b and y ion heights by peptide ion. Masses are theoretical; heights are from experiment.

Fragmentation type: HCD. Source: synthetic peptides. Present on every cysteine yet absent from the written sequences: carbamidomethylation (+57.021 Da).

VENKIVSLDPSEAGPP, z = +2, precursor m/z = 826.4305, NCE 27
116.071	60	y1
213.123	999	y2
270.145	260	y3
341.182	70	y4
471.256	40	b4
584.340	100	b5
654.309	240	y7
683.409	230	b6
769.336	120	y8
883.525	150	b8
969.452	110	y10
998.552	230	b9
1311.679	50	b12
1382.716	70	b13
1439.738	270	b14

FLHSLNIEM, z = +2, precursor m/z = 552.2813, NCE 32
150.058	529	y1
243.129	70	b4^2
261.160	30	b2
279.101	80	y2
356.692	30	b6^2
392.185	30	y3
398.219	150	b3
413.235	40	b7^2
485.251	220	b4
598.335	999	b5
712.378	719	b6
825.462	460	b7
954.504	150	b8

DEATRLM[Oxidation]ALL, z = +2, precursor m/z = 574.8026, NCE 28
132.102	290	y1
245.077	480	b2
245.186	220	y2
316.114	80	b3
316.223	30	y3
417.195	300	b7^2
417.249	30	y7^2
452.713	639	b8^2
463.258	80	y4
509.255	100	b9^2
573.263	80	b5
576.343	10	y5
686.347	90	b6
732.444	50	y6
833.382	170	b7
833.491	160	y7
904.419	999	b8
1017.503	350	b9

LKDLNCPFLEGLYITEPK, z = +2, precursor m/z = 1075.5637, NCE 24
244.166	999	y2
474.256	250	y4
744.371	500	b6
920.509	250	y8
1406.757	999	y12
1566.787	250	y13
1680.830	250	y14
1906.962	500	b16

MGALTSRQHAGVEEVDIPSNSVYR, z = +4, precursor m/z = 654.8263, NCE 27
175.119	10	y1
338.182	20	y2
411.709	470	y7^2
437.251	20	y3
468.251	20	y8^2
489.905	20	b14^3
524.283	30	y4
555.777	10	b11^2
561.270	60	b6
605.311	40	b12^2
638.326	70	y5
669.833	50	b13^2
725.358	130	y6
727.352	10	b21^3
734.354	170	b14^2
783.888	70	b15^2
822.410	480	y7
841.402	999	b16^2
897.944	190	b17^2
982.489	20	b9
1050.521	10	y9
1053.526	20	b10

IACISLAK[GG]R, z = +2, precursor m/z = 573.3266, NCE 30
175.119	90	y1
185.128	110	b2
345.159	370	b3
417.257	60	y2
458.243	20	b4
481.266	200	y7^2
488.294	200	y3
516.785	70	y8^2
545.275	30	b5
601.378	190	y4
688.410	999	y5
801.494	430	y6
961.525	330	y7
1032.562	150	y8

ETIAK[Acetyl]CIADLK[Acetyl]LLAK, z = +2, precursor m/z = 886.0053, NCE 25
147.113	70	y1
218.150	220	y2
231.098	70	b2
331.234	170	y3
344.182	120	b3
415.219	110	b4
444.318	160	y4
585.324	180	b5
593.847	10	y10^2
614.424	140	y5
664.350	30	b11^2
678.900	300	y11^2
714.418	170	y12^2
720.892	30	b12^2
727.508	110	y6
745.355	80	b6
770.960	160	y13^2
777.434	10	b13^2
821.484	10	y14^2
842.535	260	y7
858.439	60	b7
913.572	579	y8
929.476	40	b8
1026.656	350	y9
1044.503	40	b9
1157.587	40	b10
1186.686	999	y10
1327.693	50	b11
1356.792	330	y11
1427.829	250	y12
1440.777	30	b12
1540.913	20	y13
1553.861	20	b13

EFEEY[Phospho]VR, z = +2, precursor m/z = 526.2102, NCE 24
175.119	180	y1
274.187	320	y2
277.118	180	b2
323.633	40	y4^2
388.155	539	y5^2
406.161	30	b3
461.689	160	y6^2
517.217	949	y3
646.260	999	y4
775.302	519	y5
922.371	30	y6

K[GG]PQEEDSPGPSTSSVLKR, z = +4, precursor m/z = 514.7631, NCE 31
175.119	80	y1
208.653	10	y3^2
258.187	10	y4^2
301.703	20	y5^2
303.214	50	y2
325.526	130	y9^3
340.198	120	b2
345.219	10	y6^2
363.674	20	b5^2
376.884	529	y11^3
395.743	50	y7^2
405.895	30	y12^3
416.298	100	y3
421.188	40	b6^2
439.259	80	y8^2
464.704	60	b7^2
468.257	100	b3
487.785	599	y9^2
513.230	10	b8^2
515.366	40	y4
516.296	629	y10^2
564.822	999	y11^2
597.299	150	b4
602.398	90	y5
608.338	110	y12^2
665.852	30	y13^2
689.430	160	y6
726.342	110	b5
790.478	150	y7
841.369	160	b6
877.510	170	y8
928.401	200	b7
974.563	80	y9
1031.584	130	y10

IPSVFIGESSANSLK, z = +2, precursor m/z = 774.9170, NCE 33
147.113	100	y1
211.144	170	b2
260.197	50	y2
298.176	230	b3
347.229	90	y3
397.245	130	b4
461.272	120	y4
503.264	10	y10^2
532.309	80	y5
544.313	240	b5
619.341	90	y6
657.397	40	b6
706.373	200	y7
718.375	200	y14^2
835.416	110	y8
843.461	10	b8
892.437	999	y9
1005.521	450	y10
1152.589	539	y11
1251.658	100	y12
1338.690	230	y13
1435.743	50	y14

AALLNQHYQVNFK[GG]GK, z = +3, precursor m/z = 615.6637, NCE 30
143.081	260	b2
147.113	60	y1
204.134	140	y2
256.166	310	b3
369.250	20	b4
446.272	140	y3
520.270	40	b9^2
549.291	20	y8^2
569.804	20	b10^2
593.341	130	y4
617.820	240	y9^2
681.849	110	y10^2
707.383	250	y5
738.871	729	y11^2
795.413	999	y12^2
806.452	190	y6
851.955	579	y13^2
887.473	110	y14^2
934.510	130	y7
1039.532	40	b9
1097.574	160	y8
1234.633	70	y9

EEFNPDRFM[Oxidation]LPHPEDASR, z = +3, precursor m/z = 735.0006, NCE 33
175.119	120	y1
259.092	180	b2
262.151	20	y2
333.188	230	y3
337.659	120	y6^2
406.188	30	y7^2
448.215	100	y4
454.715	80	y8^2
518.230	20	b8^2
520.204	20	b4
577.258	70	y5
591.748	30	b9^2
674.310	999	y6
736.359	50	y12^2
765.346	40	b12^2
811.369	160	y7
842.399	150	y14^2
878.393	30	b14^2
888.385	20	b7
899.420	50	y15^2
908.422	200	y8
935.907	20	b15^2
972.955	50	y16^2
1035.453	20	b8
1037.476	20	y17^2
1182.488	20	b9
1295.573	90	b10

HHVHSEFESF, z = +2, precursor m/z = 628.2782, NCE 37
166.086	999	y1
253.118	539	y2
275.125	579	b2
299.646	380	b5^2
364.167	769	b6^2
374.194	310	b3
437.701	260	b7^2
502.223	110	b8^2
511.252	230	b4
598.284	90	b5
727.327	260	b6
874.395	170	b7
882.363	50	y7
1003.438	70	b8